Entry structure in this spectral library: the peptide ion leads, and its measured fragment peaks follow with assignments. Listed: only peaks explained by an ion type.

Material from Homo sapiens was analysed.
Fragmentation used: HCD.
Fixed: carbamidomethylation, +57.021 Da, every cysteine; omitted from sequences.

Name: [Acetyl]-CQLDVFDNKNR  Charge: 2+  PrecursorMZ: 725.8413
120.081 79 imm. F
175.054 9 a1
175.119 38 y1
203.048 12 b1
235.107 24 internal FD-CO
263.103 8 internal FD
331.106 33 b2
357.174 10 internal QLD
417.251 9 y3
514.271 11 y4-NH3
531.300 95 y4
616.310 14 y10-NH3(2+)
646.325 39 y5
793.394 84 y6
892.463 93 y7
990.472 22 y8-NH3
1007.487 100 y8
1120.565 50 y9
Estimated confidence: secure

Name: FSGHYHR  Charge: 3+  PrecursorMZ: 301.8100
110.073 28 imm. H
120.082 100 imm. F
136.077 2 imm. Y
167.094 3 internal GH-CO
175.120 24 y1
195.088 7 internal GH
207.115 4 a2
238.127 2 y3(2+)
264.111 7 internal SGH-H2O
282.122 15 internal SGH
306.656 46 y4(2+)
312.180 20 y2
335.167 18 y5(2+)
369.677 8 y6-H2O(2+)
378.684 43 y6(2+)
445.185 4 internal SGHY
458.217 3 y3-NH3
475.245 49 y3
612.302 5 y4
Estimated confidence: probable

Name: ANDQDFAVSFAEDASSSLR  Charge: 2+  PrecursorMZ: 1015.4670
175.120 6 y1
186.089 7 b2
244.094 8 internal DQ
301.116 10 b3
334.142 6 internal DFA
358.139 4 internal NDQ
359.122 10 internal DQD
375.238 4 y3
429.176 5 b4
462.270 6 y4
473.166 6 internal NDQD
526.193 5 b5-H2O
527.178 9 b5-NH3
544.201 11 b5
549.304 9 y5
620.340 23 y6
673.259 4 b6-H2O
674.248 9 b6-NH3
691.273 6 b6
735.369 14 y7
744.296 4 b7-H2O
745.286 11 b7-NH3
762.311 9 b7
844.355 5 b8-NH3
861.381 5 b8
864.412 16 y8
935.450 29 y9
1082.520 27 y10
1169.553 100 y11
1268.622 39 y12
1339.660 29 y13
1486.729 12 y14
1601.758 7 y15
Estimated confidence: secure